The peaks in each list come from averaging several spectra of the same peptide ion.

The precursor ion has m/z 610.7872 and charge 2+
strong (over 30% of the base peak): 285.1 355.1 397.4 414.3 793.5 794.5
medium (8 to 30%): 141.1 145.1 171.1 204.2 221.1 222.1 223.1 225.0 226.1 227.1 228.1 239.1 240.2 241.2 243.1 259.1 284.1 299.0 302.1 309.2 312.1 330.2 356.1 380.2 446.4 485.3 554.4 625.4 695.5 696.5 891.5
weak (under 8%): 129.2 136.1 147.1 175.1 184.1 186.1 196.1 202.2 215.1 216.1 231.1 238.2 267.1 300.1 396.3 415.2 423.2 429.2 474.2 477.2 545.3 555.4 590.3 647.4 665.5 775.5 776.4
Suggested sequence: SGGGAPAAS[Phospho]APLGK
Conf.: 0.99
Modified residues: phosphorylation on S9 | Formula: C48H82N15O20P | Calculated monoisotopic mass: 1219.5598 Da | Backbone bonds with an ion: 8 of 13 | Order taken from the database: S1-G2, P6-S9, P11-L12
Marked peaks:
129.2  y1-H2O
145.1  b2
147.1  y1
184.1  b3-H2O
186.1  y2-H2O
202.2  b3
204.2  y2
231.1  a4
241.2  b4-H2O
259.1  b4
302.1  a5
312.1  b5-H2O
330.2  b5
396.3  y4-H2O
414.3  y4
415.2  y4 13C
446.4  y9++
485.3  y5
554.4  y6-H3PO4
555.4  y6-H3PO4 13C
625.4  y7-H3PO4
696.5  y8-H3PO4
776.4  y8-H2O
793.5  y9-H3PO4
891.5  y9

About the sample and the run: Organism: Zea mays. Dissociation method: HCD. MS2 resolution: low (0.5 m/z tolerance).